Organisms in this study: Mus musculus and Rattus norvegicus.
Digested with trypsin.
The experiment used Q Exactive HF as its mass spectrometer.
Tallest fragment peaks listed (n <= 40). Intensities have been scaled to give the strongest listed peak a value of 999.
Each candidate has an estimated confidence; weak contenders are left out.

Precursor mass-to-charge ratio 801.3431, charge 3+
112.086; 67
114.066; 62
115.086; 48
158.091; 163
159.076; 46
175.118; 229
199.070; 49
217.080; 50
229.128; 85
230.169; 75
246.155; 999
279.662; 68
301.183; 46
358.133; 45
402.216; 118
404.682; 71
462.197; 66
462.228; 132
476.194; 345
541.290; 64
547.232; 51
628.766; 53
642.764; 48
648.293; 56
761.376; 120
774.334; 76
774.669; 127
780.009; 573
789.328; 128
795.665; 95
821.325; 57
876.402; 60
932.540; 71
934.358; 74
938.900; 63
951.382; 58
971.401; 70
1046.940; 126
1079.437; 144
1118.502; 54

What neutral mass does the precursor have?
The value is 2401.007 Da, the product of (m/z − 1.00728) and 3.

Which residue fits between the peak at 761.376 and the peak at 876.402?
Gap 115.026: aspartate (D), residue mass 115.027.

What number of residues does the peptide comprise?
19 amino acid residues.

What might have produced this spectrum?
[+229.1629]-GDRC[+45.9877]EDM[+15.9949]SVNQDLADTDAR
P(correct): 99%

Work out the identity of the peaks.
- y1, 175.118
- y2, 246.155
- y4, 462.228
- y6, 648.293
- y7, 761.376
- y8, 876.402
- y10, 1118.502
- b2, 402.216
- b3 2+, 279.662
- b6, 951.382
- b6 2+, 476.194
- b9 2+, 642.764
- b12 2+, 821.325
- y1-NH3, 158.091
- y2-NH3, 229.128
- b3-NH3, 541.290
- b6-NH3, 934.358
- p-CH4SO 3+, 780.009
- p-NH3 3+, 795.665
- internal DT-H2O, 199.070
- internal DT, 217.080
- internal NQD, 358.133
- R-NH3 immonium, 112.086
- whole tag, 230.169

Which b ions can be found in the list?
b2, b3, b6, b9 and b12.